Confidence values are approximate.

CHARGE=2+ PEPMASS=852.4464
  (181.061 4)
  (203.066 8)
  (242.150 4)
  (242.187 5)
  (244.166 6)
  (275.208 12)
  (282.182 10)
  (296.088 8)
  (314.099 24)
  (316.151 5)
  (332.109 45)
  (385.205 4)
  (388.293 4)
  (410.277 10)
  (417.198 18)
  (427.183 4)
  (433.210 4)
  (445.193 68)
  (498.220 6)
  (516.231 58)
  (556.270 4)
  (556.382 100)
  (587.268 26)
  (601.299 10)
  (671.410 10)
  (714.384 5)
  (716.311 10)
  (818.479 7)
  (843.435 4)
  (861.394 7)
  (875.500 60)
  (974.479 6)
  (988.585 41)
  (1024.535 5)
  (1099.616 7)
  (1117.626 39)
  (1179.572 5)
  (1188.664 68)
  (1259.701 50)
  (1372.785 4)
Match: [Acetyl]-SSDLAAELGFDPALKK (99%)
Chemical formula: C76H122N18O26
Monoisotopic mass: 1702.8778 Da
Source protein: Eukaryotic translation initiation factor 2 subunit beta (SUI3, P09064)
Stretches of unproven order: S1-D3, P12-A13
Peak annotations: 275.208 is y2, 388.293 is y3, 556.382 is y5, 671.410 is y6, 818.479 is y7, 875.500 is y8, 988.585 is y9, 1117.626 is y10, 1188.664 is y11, 1259.701 is y12, 1372.785 is y13, 332.109 is b3, 445.193 is b4, 516.231 is b5, 587.268 is b6, 716.311 is b7, 1099.616 is y10-H2O, 314.099 is b3-H2O, 427.183 is b4-H2O, 498.220 is b5-H2O, 417.198 is a4, 843.435 is parent-H2O^2+, 203.066 is int SD, 242.187 is int LK, 282.182 is int PAL, 316.151 is int SDL, 410.277 is int PALK, 433.210 is int LGFD

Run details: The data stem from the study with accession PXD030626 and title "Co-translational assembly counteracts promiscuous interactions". Source organism: Saccharomyces cerevisiae. Experimental condition: material: affinity pull-down eluate. Cleavage enzyme: trypsin. Spectrometer: Orbitrap Fusion Lumos. Processing: isotope clusters collapsed and converted to charge 1; other peaks left as measured.